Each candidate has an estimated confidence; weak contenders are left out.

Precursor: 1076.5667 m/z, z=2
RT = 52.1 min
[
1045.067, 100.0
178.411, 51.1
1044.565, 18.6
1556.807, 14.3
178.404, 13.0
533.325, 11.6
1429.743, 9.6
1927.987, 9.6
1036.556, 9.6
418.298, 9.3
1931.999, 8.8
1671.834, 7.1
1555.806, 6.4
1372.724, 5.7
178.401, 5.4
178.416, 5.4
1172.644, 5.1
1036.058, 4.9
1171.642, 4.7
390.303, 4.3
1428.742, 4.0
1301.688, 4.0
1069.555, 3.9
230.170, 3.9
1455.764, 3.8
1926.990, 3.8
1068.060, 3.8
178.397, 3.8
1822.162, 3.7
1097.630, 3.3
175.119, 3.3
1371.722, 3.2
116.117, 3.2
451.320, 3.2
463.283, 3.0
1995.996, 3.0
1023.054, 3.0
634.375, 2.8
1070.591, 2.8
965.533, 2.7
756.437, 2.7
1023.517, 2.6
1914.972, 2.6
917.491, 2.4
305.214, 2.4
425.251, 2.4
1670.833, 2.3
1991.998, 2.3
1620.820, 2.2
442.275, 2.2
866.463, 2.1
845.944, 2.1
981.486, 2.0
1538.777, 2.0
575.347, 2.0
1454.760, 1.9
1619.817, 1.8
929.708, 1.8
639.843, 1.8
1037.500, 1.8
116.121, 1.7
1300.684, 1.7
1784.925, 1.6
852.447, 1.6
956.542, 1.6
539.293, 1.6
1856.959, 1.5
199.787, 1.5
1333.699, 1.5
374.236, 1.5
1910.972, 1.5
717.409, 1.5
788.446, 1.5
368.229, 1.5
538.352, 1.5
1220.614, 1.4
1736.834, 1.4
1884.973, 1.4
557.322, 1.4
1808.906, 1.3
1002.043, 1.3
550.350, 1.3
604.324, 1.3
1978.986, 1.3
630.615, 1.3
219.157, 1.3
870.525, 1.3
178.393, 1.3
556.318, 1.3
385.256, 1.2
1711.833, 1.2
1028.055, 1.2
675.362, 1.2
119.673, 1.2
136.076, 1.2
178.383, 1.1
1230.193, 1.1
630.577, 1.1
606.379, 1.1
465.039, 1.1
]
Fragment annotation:
* 1044.565 = precursor-64^2
* 533.325 = b(2)
* 418.298 = b(1)
* 1555.806 = y(15)-64
* 1172.644 = y(11) 13C
* 1171.642 = y(11)
* 390.303 = a(1)
* 1068.060 = precursor-17^2
* 175.119 = y(1)
* 1371.722 = y(13)
* 634.375 = b(3)
* 1070.591 = y(10)
* 756.437 = y(7)
* 917.491 = b(6)-64
* 305.214 = whole tag
* 425.251 = y(4)-17
* 1670.833 = y(16)-64
* 1620.820 = y(15) 13C
* 442.275 = y(4)
* 981.486 = b(6)
* 1454.760 = y(14)-64
* 1619.817 = y(15)
* 1300.684 = y(12)
* 852.447 = b(5)
* 956.542 = y(9)
* 539.293 = y(5)-17
* 717.409 = b(4)-64
* 788.446 = b(5)-64
* 368.229 = y(3)-17
* 556.318 = y(5)
* 385.256 = y(3)
* 606.379 = a(3)
Match: [TMTpro]-LDTM[Oxidation]AETNSISLNGPLR (90%)
Chemical formula: C84[13C]7H155N23[15N]2O32S | Error: +1.0 ppm | Matched intensity: 24% | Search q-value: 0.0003 | Source protein: Sperm-associated antigen 5 (SPAG5, Q96R06) | Position in protein: 149-165 | Observed mass: 2151.119 Da

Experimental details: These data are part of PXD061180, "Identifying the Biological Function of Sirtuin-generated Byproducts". Sampled organism(s): Homo sapiens. Conditions of this sample: strain: HCT116; material: cell lysate; extract: soluble fraction after 48-58 °C heat gradient; multiplexed treatments: water control, O-acetyl-ADP-ribose, ADP-ribose, nicotinamide, NAD, AMP (1 mM each). The proteins had been digested by trypsin. Mass spectrometer: Orbitrap Fusion Lumos. Fragmentation method: HCD.